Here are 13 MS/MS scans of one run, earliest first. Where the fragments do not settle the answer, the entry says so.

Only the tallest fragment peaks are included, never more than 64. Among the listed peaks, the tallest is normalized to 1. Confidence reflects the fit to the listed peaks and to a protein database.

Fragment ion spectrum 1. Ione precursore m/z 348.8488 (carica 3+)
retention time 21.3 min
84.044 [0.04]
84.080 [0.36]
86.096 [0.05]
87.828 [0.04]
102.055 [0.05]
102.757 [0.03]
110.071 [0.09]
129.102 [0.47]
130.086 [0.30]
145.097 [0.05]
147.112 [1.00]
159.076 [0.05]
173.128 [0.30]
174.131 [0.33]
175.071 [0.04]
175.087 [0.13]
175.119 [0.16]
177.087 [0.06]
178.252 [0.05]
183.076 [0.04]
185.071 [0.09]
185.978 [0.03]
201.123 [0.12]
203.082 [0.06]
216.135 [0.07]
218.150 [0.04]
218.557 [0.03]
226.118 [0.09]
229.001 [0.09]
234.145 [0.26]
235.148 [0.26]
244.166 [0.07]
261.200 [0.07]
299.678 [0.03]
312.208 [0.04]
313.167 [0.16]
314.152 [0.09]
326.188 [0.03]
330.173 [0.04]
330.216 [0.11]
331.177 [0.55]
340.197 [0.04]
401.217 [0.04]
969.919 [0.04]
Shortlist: unassigned

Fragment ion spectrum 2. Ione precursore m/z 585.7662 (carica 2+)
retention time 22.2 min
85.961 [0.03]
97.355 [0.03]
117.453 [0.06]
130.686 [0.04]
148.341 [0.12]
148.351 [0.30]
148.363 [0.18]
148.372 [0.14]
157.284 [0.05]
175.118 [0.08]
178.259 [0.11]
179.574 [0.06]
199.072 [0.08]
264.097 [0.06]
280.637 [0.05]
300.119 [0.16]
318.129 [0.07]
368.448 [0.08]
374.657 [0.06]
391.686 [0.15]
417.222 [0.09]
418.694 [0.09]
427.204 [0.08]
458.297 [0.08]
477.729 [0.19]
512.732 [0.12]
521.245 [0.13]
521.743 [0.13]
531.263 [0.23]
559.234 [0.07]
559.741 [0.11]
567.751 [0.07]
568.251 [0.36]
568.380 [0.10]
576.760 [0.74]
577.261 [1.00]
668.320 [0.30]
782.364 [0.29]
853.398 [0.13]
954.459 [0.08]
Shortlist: {"ESTANHNNQR": "99%"}
PTMs: none
Peak labels: y1 = 175.118; y3 = 417.222; y4 = 531.263; y5 = 668.320; y6 = 782.364; y6^2+ = 391.686; y7 = 853.398; y7^2+ = 427.204; y8^2+ = 477.729; y9^2+ = 521.245; b3 = 318.129; y7-NH3^2+ = 418.694; y9-NH3^2+ = 512.732; b2-H2O = 199.072; b3-H2O = 300.119; parent-H2O^2+ = 576.760; y9^2+ M+1 = 521.743; parent-H2O^2+ M+1 = 577.261

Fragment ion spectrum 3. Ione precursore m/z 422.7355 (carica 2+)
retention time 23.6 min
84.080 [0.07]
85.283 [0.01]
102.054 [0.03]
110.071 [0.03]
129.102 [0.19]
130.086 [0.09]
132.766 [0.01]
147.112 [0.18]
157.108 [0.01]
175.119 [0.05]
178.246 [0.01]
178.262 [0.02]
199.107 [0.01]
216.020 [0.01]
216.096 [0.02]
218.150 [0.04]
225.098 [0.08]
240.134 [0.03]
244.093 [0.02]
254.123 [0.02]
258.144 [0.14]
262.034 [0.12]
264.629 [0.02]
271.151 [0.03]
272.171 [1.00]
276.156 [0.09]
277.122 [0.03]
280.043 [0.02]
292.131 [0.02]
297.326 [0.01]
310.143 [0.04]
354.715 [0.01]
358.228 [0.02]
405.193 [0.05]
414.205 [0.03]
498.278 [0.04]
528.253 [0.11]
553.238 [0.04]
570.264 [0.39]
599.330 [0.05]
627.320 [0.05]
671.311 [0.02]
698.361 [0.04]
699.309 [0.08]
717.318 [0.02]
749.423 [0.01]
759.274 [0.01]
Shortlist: {"REQNVAK": "35%", "none of these": "65%"}
Peak labels: y1 = 147.112; y2 = 218.150; b3 = 414.205; b4 = 528.253; b4^2+ = 264.629; b5 = 627.320; b6 = 698.361; y1-H2O = 129.102; y1-NH3 = 130.086; Imm-K-NH3 = 84.080; Imm-E = 102.054

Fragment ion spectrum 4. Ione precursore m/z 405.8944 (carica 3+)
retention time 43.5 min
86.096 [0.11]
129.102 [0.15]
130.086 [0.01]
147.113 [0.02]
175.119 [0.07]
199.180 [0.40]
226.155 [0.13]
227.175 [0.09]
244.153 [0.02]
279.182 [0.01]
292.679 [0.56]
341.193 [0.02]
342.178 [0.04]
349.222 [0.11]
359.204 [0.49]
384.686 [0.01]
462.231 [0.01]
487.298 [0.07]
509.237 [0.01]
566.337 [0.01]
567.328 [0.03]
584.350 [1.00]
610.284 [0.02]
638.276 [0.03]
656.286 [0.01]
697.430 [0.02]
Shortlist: unassigned

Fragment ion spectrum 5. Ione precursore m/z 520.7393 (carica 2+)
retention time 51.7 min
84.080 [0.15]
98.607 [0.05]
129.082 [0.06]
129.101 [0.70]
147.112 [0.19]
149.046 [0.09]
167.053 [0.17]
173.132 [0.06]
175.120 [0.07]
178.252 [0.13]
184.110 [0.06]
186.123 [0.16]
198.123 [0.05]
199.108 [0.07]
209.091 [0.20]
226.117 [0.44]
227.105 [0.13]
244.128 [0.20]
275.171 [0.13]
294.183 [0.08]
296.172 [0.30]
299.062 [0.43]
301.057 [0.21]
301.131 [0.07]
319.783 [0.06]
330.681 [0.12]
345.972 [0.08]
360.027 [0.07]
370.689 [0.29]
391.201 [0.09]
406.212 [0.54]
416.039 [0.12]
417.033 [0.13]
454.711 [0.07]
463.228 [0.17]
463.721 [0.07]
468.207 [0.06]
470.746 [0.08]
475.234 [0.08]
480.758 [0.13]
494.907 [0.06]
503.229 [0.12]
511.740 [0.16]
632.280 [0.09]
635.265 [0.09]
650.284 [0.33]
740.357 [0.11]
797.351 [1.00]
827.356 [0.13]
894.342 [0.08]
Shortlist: unidentified

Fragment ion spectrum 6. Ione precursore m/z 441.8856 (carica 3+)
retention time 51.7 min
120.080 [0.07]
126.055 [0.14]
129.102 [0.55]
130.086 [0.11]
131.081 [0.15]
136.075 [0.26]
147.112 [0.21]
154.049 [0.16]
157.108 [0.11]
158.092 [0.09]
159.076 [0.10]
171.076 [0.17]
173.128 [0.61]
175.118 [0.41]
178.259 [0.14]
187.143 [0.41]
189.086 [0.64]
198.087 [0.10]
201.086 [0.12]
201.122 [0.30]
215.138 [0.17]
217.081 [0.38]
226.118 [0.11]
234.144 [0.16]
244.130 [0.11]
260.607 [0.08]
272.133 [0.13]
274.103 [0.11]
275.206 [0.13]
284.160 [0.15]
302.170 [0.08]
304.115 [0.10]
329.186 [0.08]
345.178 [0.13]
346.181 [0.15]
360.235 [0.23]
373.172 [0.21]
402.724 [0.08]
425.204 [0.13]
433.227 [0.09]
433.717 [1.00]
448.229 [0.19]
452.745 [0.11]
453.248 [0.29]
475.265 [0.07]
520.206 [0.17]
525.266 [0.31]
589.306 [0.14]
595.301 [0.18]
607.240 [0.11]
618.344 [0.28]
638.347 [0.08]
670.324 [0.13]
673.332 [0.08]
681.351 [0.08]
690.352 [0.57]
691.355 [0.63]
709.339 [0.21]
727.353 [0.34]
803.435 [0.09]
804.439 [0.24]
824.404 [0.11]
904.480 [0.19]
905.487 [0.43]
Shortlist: unassigned

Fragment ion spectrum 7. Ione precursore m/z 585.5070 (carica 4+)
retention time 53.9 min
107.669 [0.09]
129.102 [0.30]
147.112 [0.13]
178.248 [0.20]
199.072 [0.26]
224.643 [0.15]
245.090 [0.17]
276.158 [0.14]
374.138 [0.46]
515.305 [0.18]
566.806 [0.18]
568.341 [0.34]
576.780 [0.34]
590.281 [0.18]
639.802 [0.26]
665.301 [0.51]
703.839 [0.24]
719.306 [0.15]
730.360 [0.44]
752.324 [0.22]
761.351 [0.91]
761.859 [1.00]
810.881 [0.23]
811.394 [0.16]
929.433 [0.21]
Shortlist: unidentified

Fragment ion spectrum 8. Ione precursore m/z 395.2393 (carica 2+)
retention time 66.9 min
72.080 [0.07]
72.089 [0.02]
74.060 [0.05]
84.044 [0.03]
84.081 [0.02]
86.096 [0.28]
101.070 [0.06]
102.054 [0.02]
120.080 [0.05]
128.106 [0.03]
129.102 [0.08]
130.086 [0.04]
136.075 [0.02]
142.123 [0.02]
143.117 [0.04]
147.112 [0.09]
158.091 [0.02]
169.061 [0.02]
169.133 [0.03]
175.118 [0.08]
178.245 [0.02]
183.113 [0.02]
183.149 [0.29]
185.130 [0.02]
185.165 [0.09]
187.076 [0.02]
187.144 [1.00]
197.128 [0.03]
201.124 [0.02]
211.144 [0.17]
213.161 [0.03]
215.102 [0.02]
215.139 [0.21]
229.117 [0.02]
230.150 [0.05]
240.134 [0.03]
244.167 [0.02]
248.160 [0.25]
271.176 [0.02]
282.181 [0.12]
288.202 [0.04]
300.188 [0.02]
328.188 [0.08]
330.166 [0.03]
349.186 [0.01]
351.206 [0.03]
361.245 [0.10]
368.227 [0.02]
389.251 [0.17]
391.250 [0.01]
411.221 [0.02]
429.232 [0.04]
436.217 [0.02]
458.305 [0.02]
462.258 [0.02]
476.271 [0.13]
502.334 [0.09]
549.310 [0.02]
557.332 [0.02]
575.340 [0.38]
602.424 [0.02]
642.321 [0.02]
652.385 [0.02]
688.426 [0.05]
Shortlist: unidentified

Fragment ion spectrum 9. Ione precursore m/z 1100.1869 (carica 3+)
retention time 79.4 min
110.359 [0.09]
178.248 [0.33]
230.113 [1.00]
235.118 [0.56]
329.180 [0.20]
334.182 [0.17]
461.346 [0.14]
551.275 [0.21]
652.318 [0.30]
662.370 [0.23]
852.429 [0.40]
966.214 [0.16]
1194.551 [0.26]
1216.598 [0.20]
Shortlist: {"TQVPHVYTM[+15.9949]SPTKEEMTQNEVSITC[+71.0371]MVK": "30%", "TQVPHVYTMSPTKEEM[+15.9949]TQNEVSITC[+71.0371]MVK": "30%", "none of these": "40%"}
The fragments leave the site open.
Peak labels (best match): y4 = 551.275; y5 = 652.318; y7 = 852.429; b2 = 230.113; b3 = 329.180; b6 = 662.370; int(PH) = 235.118

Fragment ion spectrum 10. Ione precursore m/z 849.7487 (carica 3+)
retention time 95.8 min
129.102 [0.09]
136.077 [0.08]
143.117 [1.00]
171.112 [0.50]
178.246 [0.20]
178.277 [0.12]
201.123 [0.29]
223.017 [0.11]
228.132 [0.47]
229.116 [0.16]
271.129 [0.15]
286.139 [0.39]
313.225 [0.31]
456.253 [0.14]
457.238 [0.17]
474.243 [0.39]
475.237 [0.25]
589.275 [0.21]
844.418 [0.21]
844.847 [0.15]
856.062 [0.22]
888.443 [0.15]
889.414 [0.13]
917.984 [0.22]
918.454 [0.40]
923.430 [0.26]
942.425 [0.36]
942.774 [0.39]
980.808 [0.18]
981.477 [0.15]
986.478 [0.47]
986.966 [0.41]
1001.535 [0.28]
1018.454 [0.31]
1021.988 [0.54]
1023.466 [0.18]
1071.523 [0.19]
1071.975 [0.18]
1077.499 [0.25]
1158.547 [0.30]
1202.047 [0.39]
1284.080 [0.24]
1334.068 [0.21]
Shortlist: no confident match

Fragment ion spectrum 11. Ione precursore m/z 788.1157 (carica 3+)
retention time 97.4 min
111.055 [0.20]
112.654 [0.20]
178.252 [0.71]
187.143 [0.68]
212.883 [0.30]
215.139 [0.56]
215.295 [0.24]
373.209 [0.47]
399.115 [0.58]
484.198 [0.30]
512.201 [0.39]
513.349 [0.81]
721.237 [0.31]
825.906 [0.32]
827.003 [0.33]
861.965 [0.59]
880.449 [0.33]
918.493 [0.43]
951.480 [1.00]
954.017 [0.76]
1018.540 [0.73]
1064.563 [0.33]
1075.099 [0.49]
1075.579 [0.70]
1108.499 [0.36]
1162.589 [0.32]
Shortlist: unknown

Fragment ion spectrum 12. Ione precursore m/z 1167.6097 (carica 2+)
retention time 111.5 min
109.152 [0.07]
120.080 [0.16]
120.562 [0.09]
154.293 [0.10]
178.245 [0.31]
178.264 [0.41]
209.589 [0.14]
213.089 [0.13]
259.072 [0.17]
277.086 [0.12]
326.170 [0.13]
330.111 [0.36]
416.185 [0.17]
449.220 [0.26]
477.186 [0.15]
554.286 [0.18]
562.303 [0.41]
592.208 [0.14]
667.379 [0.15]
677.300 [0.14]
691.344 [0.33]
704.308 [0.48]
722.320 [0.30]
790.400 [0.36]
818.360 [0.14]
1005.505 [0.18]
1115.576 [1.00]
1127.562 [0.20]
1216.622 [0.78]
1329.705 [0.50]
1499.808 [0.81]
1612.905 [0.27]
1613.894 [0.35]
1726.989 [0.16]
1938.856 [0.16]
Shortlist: {"EM[+15.9949]AFNLLGLLTPEVVELC[+71.0371]QK": "90%"}
Peak labels: y3 = 449.220; y4 = 562.303; y5 = 691.344; y6 = 790.400; y9 = 1115.576; y10 = 1216.622; y11 = 1329.705; y13 = 1499.808; y14 = 1612.905; b2 = 277.086; b6 = 722.320; b9 = 1005.505; b2-CH4SO = 213.089; b2-H2O = 259.072; b3-H2O = 330.111; b4-H2O = 477.186; b5-NH3 = 592.208; b6-H2O = 704.308; b7-NH3 = 818.360; int(PEV) = 326.170; int(PEVVE) = 554.286; Imm-F = 120.080

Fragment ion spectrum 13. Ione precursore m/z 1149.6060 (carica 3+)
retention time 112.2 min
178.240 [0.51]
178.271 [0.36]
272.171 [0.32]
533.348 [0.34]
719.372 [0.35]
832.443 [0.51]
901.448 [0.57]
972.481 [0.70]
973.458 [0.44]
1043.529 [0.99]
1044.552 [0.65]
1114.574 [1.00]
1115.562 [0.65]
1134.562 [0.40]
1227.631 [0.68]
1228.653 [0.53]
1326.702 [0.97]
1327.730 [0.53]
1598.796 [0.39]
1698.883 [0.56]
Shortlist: {"FTNKDIIC[+71.0371]QIISSTITGDVVLAAAYSHELPR": "90%"}
Peak labels: y2 = 272.171; y7 = 901.448; y8 = 972.481; y9 = 1043.529; y10 = 1114.574; y11 = 1227.631; y12 = 1326.702; y16 = 1698.883; b6 = 719.372; b7 = 832.443; b9 = 1134.562

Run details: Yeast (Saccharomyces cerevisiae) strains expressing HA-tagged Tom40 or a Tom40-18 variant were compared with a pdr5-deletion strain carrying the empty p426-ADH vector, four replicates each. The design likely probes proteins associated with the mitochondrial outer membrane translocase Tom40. Digestion: trypsin. The method of fragmentation was HCD.